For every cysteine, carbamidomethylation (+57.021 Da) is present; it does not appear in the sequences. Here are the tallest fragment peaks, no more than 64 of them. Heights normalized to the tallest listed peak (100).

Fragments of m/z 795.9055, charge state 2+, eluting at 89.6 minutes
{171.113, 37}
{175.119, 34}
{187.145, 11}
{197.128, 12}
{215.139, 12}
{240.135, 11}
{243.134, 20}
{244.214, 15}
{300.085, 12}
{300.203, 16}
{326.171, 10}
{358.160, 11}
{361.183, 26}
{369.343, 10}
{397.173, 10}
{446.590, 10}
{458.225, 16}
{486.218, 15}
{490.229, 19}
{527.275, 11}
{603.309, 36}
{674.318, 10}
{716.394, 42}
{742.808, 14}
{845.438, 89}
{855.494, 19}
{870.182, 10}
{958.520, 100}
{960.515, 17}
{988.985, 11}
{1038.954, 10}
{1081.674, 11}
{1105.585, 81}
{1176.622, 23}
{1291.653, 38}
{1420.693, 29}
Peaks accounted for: 958.520 -> y8, 845.438 -> y7, 1105.585 -> y9, 716.394 -> y6, 1291.653 -> y11, 171.113 -> b2, 603.309 -> y5, 175.119 -> y1, 1420.693 -> y12, 361.183 -> y3, 1176.622 -> y10, 243.134 -> int. LE, 490.229 -> y4, 458.225 -> a5, 486.218 -> b5, 215.139 -> int. LE-CO, 358.160 -> int. LED, 397.173 -> b4-H2O
Leading candidate: GLEDAFIEIIEADR, high
Molecular formula: C70H111N17O25 | Precursor mass error: +1.7 ppm | Explained intensity: 74% | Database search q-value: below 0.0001 | Protein match: ABC transporter, putative (EHI_197670, A0A8U0WPR8) | Protein positions: 789-802 | Organism: Entamoeba histolytica | Order not fixed by the main ion series: G1-L2, A12-D13

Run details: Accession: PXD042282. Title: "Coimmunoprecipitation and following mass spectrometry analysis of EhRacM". The analysed material came from Entamoeba histolytica HM-1:IMSS. Conditions of this sample: strain: HM-1:IMSS; material: trophozoites; genotype: HA-EhRacM overexpression; treatment: DSP crosslinking; medium: BIS medium; extract: anti-HA co-immunoprecipitation eluate. Proteins were subjected to digestion with trypsin. The spectra were recorded on Orbitrap Fusion Lumos.